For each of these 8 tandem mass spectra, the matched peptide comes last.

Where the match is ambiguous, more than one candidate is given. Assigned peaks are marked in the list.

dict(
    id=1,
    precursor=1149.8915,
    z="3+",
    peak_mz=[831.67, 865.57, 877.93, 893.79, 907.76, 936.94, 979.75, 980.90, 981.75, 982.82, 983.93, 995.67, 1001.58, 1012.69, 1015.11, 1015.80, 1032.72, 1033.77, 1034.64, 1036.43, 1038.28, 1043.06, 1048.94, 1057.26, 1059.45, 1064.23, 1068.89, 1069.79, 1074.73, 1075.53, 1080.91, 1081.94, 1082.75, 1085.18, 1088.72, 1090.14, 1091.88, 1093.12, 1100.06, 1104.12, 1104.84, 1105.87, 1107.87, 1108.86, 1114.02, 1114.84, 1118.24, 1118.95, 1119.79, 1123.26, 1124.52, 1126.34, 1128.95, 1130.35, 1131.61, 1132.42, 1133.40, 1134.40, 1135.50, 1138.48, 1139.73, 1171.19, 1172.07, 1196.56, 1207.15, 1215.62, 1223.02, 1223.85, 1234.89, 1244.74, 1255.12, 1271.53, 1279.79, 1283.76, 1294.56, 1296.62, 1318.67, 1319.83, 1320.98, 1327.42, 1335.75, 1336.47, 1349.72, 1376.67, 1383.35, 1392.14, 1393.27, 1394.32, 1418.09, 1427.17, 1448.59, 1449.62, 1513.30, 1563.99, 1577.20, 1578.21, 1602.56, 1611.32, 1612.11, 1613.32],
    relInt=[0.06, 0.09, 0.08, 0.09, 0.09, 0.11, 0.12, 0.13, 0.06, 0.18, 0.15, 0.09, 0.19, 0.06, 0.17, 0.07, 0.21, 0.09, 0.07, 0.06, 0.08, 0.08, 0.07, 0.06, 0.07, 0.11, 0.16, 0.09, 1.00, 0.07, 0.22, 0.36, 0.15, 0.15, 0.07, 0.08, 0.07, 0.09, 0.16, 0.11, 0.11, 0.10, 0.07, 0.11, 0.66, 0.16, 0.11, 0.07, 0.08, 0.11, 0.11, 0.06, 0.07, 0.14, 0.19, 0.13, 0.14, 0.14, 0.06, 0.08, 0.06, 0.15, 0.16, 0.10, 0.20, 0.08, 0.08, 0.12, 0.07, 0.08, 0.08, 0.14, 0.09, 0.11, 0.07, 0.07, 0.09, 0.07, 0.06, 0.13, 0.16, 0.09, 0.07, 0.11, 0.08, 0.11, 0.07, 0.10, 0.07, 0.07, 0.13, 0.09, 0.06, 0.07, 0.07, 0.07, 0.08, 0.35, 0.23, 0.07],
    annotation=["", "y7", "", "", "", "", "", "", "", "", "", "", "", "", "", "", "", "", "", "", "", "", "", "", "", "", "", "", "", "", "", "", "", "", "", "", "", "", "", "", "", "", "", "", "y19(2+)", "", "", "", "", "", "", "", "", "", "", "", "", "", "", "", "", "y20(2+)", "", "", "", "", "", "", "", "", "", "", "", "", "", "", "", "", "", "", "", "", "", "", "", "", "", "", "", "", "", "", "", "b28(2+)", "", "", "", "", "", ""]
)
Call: NLPVELLQEADPTRPIDESSYSQSVEDIM[Oxidation]R, secure
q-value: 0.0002

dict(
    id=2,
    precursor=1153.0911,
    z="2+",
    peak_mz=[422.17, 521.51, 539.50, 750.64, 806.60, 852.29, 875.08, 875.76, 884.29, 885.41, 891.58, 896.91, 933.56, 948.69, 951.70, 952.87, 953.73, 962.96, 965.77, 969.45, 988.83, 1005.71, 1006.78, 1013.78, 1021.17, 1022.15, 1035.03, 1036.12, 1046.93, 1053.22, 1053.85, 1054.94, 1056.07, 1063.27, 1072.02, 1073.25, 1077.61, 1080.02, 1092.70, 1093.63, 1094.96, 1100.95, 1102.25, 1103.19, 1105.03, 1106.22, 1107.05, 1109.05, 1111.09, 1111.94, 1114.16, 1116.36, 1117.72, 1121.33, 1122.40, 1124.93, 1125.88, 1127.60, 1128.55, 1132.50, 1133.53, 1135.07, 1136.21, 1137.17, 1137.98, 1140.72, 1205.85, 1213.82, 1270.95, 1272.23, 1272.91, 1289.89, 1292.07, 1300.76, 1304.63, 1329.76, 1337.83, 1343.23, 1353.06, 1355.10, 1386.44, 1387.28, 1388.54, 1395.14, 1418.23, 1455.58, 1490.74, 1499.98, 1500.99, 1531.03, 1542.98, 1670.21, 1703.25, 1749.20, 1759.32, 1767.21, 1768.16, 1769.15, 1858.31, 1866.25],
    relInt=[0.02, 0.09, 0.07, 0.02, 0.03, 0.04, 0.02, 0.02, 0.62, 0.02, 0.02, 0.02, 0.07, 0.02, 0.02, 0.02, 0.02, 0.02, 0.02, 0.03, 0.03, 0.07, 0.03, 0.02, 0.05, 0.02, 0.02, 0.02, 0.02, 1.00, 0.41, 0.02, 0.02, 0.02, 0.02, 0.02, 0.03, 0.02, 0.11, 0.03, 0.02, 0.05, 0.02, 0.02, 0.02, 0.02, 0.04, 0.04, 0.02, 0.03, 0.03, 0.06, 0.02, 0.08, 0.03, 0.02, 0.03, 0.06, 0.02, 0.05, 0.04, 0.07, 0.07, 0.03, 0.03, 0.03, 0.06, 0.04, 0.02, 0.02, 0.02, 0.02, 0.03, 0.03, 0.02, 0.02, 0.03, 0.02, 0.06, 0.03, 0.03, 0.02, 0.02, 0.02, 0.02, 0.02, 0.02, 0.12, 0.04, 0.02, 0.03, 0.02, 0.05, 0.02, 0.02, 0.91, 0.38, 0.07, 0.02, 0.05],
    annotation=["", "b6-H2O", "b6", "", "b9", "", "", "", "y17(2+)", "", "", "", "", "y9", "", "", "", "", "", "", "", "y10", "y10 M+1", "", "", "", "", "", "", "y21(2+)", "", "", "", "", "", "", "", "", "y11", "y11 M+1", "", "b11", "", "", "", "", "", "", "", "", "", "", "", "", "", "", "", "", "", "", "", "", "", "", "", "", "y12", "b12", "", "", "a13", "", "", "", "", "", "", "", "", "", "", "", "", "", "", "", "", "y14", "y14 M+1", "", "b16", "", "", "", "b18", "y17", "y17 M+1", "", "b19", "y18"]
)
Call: TVPAAVPGIM[Oxidation]FLSGGQSEVEATK, secure
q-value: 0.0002

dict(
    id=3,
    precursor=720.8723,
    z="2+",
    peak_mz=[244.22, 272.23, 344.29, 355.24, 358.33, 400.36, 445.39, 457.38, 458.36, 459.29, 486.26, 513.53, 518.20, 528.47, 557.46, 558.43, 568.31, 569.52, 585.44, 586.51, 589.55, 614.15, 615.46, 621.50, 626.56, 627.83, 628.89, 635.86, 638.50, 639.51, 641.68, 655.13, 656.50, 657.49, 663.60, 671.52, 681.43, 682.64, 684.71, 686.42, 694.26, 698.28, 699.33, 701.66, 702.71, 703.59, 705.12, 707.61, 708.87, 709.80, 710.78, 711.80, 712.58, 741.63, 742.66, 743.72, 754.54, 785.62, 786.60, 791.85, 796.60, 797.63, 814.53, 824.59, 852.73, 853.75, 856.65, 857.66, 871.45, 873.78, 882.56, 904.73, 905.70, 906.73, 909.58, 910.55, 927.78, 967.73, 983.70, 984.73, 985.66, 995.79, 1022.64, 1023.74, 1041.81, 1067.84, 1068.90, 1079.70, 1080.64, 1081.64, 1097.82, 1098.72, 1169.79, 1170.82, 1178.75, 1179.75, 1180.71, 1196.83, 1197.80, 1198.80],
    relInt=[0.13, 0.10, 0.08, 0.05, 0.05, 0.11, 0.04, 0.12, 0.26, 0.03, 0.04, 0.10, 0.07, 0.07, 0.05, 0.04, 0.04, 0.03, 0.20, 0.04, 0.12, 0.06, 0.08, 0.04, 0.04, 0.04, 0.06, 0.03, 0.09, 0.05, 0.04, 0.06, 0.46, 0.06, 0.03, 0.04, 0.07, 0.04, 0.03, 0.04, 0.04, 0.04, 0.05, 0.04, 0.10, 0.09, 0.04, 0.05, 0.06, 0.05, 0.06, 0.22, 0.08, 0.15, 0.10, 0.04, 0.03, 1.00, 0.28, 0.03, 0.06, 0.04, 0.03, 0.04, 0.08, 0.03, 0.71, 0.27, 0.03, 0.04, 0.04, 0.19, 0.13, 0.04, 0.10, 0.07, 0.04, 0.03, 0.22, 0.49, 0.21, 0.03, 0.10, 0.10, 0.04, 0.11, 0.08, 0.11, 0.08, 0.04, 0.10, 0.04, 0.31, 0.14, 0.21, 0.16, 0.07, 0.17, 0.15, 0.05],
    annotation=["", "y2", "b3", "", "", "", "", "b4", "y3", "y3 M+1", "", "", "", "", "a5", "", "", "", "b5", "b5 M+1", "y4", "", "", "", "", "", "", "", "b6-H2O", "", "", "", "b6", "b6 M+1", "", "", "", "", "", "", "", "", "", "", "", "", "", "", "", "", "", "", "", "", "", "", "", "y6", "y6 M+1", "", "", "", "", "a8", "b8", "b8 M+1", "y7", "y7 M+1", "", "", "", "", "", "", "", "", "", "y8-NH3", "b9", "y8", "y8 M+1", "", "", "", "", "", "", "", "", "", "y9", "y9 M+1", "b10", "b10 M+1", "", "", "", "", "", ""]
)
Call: VDELQAPVMWPR, secure
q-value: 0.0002

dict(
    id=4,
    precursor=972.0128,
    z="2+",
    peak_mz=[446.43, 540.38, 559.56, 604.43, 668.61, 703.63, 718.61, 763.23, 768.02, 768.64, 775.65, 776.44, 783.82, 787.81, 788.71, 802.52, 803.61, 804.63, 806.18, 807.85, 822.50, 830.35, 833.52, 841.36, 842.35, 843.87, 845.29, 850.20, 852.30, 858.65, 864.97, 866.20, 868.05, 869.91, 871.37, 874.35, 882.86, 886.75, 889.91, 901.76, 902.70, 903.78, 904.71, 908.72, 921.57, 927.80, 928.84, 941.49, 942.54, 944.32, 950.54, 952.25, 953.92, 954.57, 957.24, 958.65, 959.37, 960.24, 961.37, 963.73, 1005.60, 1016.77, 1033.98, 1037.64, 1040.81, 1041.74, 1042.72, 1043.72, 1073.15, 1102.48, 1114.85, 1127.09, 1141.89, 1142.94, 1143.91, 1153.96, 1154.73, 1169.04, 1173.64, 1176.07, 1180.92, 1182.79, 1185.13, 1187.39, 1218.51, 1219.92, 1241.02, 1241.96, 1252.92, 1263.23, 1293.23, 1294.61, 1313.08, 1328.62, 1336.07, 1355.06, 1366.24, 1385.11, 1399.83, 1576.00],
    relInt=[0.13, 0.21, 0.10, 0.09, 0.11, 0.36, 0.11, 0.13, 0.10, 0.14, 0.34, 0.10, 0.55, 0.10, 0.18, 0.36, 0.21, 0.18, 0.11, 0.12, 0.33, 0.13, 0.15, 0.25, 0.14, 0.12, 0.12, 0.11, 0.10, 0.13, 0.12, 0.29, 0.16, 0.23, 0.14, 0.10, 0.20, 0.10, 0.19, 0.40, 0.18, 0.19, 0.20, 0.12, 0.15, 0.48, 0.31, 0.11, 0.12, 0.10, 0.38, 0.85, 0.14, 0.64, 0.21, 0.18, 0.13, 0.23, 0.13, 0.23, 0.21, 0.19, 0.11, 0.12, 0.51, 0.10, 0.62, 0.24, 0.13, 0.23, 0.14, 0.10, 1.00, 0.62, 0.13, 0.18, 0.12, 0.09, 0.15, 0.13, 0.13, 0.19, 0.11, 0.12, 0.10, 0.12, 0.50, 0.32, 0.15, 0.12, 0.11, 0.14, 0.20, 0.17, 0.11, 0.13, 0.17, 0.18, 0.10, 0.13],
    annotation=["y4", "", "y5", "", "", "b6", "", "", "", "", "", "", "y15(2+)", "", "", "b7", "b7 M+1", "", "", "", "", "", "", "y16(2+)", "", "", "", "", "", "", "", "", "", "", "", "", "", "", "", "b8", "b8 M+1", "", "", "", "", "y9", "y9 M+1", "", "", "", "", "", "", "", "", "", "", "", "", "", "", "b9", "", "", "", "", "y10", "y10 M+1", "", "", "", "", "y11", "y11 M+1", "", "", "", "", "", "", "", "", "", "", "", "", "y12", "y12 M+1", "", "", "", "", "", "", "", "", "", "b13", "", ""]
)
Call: YVDPDLVVDPLSAISSPR, secure
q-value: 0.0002

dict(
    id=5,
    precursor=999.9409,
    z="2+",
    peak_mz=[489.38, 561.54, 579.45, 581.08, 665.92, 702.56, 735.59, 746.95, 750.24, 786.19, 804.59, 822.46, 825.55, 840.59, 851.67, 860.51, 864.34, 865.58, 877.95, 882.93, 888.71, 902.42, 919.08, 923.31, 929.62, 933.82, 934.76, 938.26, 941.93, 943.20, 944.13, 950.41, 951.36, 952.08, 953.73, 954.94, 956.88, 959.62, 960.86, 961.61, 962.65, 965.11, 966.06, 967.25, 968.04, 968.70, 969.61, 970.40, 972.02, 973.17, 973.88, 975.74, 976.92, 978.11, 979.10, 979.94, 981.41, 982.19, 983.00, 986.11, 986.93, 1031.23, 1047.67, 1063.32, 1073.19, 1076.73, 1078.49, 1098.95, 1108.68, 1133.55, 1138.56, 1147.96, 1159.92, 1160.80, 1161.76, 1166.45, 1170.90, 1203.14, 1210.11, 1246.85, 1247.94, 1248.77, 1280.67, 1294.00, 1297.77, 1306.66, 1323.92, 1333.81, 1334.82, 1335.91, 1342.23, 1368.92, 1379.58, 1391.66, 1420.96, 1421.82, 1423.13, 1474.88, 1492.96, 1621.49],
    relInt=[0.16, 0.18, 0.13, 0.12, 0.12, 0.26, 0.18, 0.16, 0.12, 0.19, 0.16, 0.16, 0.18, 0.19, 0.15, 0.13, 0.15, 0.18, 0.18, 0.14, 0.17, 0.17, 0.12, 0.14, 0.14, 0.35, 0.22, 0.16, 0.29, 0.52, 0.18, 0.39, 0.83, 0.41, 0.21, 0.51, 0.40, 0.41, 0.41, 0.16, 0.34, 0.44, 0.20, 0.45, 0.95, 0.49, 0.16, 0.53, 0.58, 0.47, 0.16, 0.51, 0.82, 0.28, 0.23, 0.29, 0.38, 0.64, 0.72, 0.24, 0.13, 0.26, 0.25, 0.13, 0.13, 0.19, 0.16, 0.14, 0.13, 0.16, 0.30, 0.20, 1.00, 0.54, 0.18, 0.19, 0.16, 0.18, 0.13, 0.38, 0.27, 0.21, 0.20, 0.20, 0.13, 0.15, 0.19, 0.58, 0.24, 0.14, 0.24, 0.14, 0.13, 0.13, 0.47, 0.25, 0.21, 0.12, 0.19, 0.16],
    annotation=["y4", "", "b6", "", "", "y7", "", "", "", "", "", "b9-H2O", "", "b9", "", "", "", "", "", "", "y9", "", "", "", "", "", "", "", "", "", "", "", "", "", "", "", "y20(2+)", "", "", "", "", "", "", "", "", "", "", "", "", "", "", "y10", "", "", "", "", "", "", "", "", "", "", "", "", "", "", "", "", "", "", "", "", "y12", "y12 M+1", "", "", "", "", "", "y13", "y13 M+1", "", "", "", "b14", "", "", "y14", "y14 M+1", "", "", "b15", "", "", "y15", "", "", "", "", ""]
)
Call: SMEGSSSSSPSSSVAAANAER, secure
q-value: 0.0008; Organism: Selaginella moellendorffii

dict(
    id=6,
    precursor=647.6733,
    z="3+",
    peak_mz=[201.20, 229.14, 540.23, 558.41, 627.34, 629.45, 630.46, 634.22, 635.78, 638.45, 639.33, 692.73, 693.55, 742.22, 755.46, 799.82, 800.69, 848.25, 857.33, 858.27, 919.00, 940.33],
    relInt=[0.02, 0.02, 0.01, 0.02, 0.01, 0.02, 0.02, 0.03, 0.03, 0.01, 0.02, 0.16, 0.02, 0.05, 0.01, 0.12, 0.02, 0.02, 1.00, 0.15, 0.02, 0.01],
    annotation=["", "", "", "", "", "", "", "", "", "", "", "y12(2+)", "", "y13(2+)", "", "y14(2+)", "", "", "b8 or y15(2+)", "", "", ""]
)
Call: DLDDVVEALDEEIPIKK, probable
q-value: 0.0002

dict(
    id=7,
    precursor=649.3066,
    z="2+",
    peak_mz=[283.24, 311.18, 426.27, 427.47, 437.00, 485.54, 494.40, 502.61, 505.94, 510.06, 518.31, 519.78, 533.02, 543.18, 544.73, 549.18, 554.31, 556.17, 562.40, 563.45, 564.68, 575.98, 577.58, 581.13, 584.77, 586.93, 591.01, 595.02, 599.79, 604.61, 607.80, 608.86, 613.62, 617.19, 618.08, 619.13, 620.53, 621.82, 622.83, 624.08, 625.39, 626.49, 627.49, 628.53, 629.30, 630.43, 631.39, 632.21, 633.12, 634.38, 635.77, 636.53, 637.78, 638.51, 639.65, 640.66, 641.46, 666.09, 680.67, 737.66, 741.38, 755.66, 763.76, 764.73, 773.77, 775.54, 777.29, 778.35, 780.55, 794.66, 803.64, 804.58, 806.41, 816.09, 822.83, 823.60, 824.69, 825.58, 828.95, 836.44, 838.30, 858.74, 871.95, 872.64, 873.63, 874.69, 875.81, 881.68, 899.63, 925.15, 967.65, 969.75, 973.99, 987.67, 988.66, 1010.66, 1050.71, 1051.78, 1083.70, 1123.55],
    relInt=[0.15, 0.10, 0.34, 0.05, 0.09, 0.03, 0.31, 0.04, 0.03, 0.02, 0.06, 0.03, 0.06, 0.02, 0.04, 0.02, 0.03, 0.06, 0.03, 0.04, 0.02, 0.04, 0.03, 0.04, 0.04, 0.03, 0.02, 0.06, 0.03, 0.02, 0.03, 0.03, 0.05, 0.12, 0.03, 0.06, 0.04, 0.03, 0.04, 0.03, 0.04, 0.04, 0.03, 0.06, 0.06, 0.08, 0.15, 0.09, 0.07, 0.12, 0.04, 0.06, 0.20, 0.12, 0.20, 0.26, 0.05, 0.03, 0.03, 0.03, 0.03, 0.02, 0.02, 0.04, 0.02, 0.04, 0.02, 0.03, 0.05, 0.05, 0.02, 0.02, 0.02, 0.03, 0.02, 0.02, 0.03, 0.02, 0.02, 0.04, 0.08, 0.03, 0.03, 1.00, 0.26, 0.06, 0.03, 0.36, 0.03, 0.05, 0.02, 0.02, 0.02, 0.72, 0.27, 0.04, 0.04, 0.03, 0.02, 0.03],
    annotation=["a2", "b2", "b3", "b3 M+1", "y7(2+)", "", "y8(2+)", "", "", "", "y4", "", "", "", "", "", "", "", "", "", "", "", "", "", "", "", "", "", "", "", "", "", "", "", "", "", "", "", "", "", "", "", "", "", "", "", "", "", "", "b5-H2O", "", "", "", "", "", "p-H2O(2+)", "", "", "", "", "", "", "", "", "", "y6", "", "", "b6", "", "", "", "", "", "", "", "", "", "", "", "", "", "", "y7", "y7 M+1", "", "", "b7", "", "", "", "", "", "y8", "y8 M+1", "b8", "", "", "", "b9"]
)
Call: FYDPEQTELR, secure
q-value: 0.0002

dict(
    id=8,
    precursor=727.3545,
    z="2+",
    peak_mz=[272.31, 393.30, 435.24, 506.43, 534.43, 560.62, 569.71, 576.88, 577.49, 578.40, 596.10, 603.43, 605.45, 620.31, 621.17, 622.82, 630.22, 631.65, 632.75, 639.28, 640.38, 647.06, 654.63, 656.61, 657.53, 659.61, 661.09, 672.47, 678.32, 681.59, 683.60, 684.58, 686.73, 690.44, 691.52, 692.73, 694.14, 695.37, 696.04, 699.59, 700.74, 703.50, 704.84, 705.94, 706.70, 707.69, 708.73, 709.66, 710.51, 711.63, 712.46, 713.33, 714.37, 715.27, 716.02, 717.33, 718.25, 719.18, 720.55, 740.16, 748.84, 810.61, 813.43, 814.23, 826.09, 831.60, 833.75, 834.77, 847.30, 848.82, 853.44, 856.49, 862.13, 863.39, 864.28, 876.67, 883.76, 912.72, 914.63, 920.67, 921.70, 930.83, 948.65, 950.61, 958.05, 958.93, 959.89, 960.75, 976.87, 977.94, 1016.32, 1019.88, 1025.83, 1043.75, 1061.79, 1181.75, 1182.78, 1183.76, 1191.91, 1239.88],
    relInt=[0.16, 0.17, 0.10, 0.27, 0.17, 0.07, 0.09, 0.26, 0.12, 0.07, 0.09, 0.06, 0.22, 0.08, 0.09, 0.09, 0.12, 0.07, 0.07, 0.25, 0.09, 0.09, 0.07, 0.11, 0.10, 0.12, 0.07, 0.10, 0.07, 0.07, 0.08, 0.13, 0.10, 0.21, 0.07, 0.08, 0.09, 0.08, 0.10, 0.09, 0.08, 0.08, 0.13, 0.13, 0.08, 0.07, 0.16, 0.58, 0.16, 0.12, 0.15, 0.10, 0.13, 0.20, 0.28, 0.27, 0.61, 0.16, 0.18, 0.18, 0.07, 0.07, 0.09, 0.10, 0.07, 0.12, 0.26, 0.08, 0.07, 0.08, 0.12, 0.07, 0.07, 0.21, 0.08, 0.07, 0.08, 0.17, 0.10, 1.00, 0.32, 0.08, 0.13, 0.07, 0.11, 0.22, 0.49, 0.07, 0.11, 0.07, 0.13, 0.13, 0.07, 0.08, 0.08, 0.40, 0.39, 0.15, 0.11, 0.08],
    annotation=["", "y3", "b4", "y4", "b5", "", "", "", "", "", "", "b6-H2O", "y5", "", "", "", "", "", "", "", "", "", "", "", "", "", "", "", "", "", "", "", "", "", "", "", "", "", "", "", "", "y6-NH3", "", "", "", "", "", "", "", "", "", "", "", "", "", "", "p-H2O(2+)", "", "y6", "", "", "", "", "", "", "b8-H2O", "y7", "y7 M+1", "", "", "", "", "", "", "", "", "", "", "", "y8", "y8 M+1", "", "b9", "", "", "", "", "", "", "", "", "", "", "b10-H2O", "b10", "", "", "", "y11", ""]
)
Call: FDGDVSLDVIAM[Oxidation]R, secure
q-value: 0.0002; Organism: Selaginella moellendorffii

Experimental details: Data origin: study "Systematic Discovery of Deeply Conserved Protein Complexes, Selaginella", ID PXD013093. Material from Selaginella moellendorffii was analysed. Cleaved with trypsin. Source instrument: Orbitrap Fusion Lumos. The fragment scans are low resolution (about ±0.5 m/z).